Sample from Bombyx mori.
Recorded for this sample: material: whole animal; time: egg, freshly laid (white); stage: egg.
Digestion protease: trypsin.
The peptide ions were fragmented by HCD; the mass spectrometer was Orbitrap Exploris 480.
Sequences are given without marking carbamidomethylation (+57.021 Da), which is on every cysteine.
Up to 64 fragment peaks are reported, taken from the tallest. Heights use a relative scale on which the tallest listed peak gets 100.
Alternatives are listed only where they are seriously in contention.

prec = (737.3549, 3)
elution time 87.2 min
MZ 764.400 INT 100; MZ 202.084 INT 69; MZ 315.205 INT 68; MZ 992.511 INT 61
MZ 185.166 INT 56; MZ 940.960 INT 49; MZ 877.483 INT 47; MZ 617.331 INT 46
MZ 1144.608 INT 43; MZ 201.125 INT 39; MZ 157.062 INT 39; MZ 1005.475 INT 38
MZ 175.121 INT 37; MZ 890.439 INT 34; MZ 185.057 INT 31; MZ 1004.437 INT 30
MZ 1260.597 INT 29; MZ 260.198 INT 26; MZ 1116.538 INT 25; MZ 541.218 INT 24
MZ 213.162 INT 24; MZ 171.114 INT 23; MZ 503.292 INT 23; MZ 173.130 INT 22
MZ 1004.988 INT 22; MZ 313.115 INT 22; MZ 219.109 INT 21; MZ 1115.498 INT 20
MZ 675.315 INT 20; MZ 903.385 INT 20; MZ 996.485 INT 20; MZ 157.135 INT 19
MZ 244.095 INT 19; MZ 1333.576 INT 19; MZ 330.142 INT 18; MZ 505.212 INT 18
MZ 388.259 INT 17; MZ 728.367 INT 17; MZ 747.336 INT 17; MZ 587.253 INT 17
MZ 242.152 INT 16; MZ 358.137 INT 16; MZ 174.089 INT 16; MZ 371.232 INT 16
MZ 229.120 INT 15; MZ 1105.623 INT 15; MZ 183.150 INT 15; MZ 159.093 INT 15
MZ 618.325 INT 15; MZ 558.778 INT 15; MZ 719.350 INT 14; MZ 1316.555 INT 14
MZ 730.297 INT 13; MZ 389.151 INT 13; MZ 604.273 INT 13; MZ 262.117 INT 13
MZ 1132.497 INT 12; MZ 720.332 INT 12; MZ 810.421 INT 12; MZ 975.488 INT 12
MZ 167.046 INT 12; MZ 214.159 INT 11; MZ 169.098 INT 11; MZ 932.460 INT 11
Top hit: SNQTCRPTCLDIFNDQLK
Match confidence: 99%
Mods: only the fixed ones
Chemical formula: C91H148N28O32S2
Calculated mass: 2209.0256 Da
Mass error: +7.8 ppm
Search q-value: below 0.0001
Measured neutral mass: 2209.043 Da
Assignments:
MZ 764.400 INT 100 <y6+>; MZ 202.084 INT 69 <b2+>; MZ 315.205 INT 68 <none>; MZ 992.511 INT 61 <y8+>
MZ 185.166 INT 56 <none>; MZ 940.960 INT 49 <y15++>; MZ 877.483 INT 47 <y7+>; MZ 617.331 INT 46 <y5+>
MZ 1144.608 INT 43 <none>; MZ 201.125 INT 39 <internal-LD-CO>; MZ 157.062 INT 39 <none>; MZ 1005.475 INT 38 <none>
MZ 175.121 INT 37 <none>; MZ 890.439 INT 34 <y14++>; MZ 185.057 INT 31 <b2-NH3+>; MZ 1004.437 INT 30 <none>
MZ 1260.597 INT 29 <none>; MZ 260.198 INT 26 <y2+>; MZ 1116.538 INT 25 <none>; MZ 541.218 INT 24 <none>
MZ 213.162 INT 24 <none>; MZ 171.114 INT 23 <none>; MZ 503.292 INT 23 <y4+>; MZ 173.130 INT 22 <none>
MZ 1004.988 INT 22 <y16++>; MZ 313.115 INT 22 <b3-NH3+>; MZ 219.109 INT 21 <none>; MZ 1115.498 INT 20 <none>
MZ 675.315 INT 20 <none>; MZ 903.385 INT 20 <b15-NH3++>; MZ 996.485 INT 20 <y16-NH3++>; MZ 157.135 INT 19 <none>
MZ 244.095 INT 19 <internal-DQ>; MZ 1333.576 INT 19 <b11+>; MZ 330.142 INT 18 <b3+>; MZ 505.212 INT 18 <none>
MZ 388.259 INT 17 <y3+>; MZ 728.367 INT 17 <none>; MZ 747.336 INT 17 <none>; MZ 587.253 INT 17 <internal-PTCLD>
MZ 242.152 INT 16 <internal-QL>; MZ 358.137 INT 16 <internal-NDQ>; MZ 174.089 INT 16 <a2+>; MZ 371.232 INT 16 <y3-NH3+>
MZ 229.120 INT 15 <internal-LD>; MZ 1105.623 INT 15 <none>; MZ 183.150 INT 15 <none>; MZ 159.093 INT 15 <none>
MZ 618.325 INT 15 <none>; MZ 558.778 INT 15 <none>; MZ 719.350 INT 14 <none>; MZ 1316.555 INT 14 <b11-NH3+>
MZ 730.297 INT 13 <b6-NH3+>; MZ 389.151 INT 13 <internal-CLD>; MZ 604.273 INT 13 <none>; MZ 262.117 INT 13 <none>
MZ 1132.497 INT 12 <none>; MZ 720.332 INT 12 <none>; MZ 810.421 INT 12 <y13++>; MZ 975.488 INT 12 <y8-NH3+>
MZ 167.046 INT 12 <none>; MZ 214.159 INT 11 <none>; MZ 169.098 INT 11 <none>; MZ 932.460 INT 11 <none>